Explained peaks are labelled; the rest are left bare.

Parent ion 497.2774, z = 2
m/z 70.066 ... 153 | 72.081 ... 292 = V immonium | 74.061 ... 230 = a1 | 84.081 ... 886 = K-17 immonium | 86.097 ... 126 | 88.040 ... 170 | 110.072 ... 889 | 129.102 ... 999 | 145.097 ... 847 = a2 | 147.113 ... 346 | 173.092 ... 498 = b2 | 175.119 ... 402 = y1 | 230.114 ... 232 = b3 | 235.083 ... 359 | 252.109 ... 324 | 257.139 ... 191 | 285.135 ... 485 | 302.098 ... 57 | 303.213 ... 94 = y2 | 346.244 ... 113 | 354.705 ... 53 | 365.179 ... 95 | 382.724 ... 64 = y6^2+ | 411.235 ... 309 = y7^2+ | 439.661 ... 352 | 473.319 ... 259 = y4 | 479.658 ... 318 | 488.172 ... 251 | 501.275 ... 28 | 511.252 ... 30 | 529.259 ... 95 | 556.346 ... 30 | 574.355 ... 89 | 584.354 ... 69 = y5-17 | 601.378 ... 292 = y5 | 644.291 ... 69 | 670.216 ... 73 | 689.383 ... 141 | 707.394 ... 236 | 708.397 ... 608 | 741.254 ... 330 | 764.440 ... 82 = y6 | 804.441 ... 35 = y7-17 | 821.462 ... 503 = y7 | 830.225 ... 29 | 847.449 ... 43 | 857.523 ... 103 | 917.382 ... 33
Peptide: TAGYQAVKR (high)
Molecular formula: C43H72N14O13
Mass error: -0.1 ppm
Share of listed intensity explained: 41%
Bond coverage: 6 of 8
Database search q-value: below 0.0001
From protein: Sentrin-specific protease 1 (Senp1, P59110)
Location: 499-507
Taxon: Mus musculus
Measured neutral mass: 992.540 Da
Residues whose order the peaks leave open: T1-A2, A6-V7
Apparently also in the isolation window: KGDEVDGTDEVAKK [z=3] - 147.113 -> y1, 346.244 -> y3, 529.259 -> b5, 574.355 -> y5, 644.291 -> b6, 689.383 -> y6, 847.449 -> y8, 917.382 -> b9

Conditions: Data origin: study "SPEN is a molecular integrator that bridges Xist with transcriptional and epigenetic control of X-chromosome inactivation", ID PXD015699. Derived from Mus musculus. Conditions of this sample: material: nuclear extract; extract: GFP-trap immunoprecipitate. The proteins were cleaved with trypsin. Instrument: Q Exactive HF-X, HCD.